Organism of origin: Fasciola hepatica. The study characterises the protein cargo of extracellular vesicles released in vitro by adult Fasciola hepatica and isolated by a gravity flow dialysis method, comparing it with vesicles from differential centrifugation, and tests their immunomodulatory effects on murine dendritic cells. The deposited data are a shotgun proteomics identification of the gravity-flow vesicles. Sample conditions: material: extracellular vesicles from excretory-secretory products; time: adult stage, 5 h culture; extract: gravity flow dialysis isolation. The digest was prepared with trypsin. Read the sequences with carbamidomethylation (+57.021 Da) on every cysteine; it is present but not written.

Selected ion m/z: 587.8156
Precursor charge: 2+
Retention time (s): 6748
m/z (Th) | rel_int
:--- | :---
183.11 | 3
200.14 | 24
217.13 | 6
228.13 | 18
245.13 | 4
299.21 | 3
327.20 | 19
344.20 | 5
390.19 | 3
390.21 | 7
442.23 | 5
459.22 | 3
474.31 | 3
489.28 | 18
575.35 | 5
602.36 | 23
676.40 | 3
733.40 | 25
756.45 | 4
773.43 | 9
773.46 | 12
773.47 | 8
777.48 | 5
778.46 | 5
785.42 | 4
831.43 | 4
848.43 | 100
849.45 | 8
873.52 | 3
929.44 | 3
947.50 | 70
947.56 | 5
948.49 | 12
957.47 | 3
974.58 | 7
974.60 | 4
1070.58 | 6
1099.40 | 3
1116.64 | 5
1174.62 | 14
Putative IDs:
* NLVDMLVNTR | confident
Chemical formula: C49H87N15O16S
Precursor mass error: -0.8 ppm
Intensity explained: 71%
Cleavages seen: 6 of 9
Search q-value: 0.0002
Order taken from the database: N1-L2, N8-R10
Annotated peaks:
| m/z | ion |
|---|---|
| 390.21 | y3 |
| 489.28 | y4 |
| 602.36 | y5 |
| 733.40 | y6 |
| 848.43 | y7 |
| 947.50 | y8 |
| 228.13 | b2 |
| 327.20 | b3 |
| 442.23 | b4 |
| 785.42 | b7 |
| 200.14 | a2 |
| 299.21 | a3 |
| 1174.62 | parent |
| 344.20 | MLV internal |